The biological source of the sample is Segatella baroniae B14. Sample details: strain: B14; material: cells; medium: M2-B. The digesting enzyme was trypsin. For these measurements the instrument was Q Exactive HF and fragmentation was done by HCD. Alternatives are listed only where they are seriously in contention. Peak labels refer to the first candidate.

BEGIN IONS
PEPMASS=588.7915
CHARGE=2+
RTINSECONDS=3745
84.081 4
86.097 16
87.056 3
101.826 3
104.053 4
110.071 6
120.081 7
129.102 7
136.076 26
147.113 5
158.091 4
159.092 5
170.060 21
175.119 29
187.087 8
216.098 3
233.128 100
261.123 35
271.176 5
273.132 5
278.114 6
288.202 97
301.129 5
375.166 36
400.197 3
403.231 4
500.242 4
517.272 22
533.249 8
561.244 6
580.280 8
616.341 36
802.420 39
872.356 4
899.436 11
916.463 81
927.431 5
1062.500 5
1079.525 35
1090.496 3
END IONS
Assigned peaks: [(175.119, "y1"), (288.202, "y2"), (403.231, "y3"), (517.272, "y4"), (616.341, "y5"), (802.420, "y6"), (916.463, "y7"), (1079.525, "y8"), (261.123, "b2"), (375.166, "b3"), (561.244, "b4"), (158.091, "y1-NH3"), (271.176, "y2-NH3"), (500.242, "y4-NH3"), (899.436, "y7-NH3"), (1062.500, "y8-NH3"), (872.356, "b7-NH3"), (233.128, "a2"), (533.249, "a4"), (580.280, "parent-NH3^2+"), (273.132, "NW-CO internal"), (278.114, "YN internal"), (301.129, "NW internal"), (400.197, "NWV internal"), (86.097, "immonium L/I"), (87.056, "immonium N"), (136.076, "immonium Y"), (159.092, "immonium W")]
Proposed sequence: PYNWVNDLR
ID confidence: 99%
Modified residues: none; Precursor mass error: -3.3 ppm; Cleavages seen: 8 of 8; Protein match: Putative RagA protein (PBR_0001, D8DXH1); Protein positions: 657-665; Species: Segatella baroniae; Measured neutral mass: 1175.568 Da; Order taken from the database: none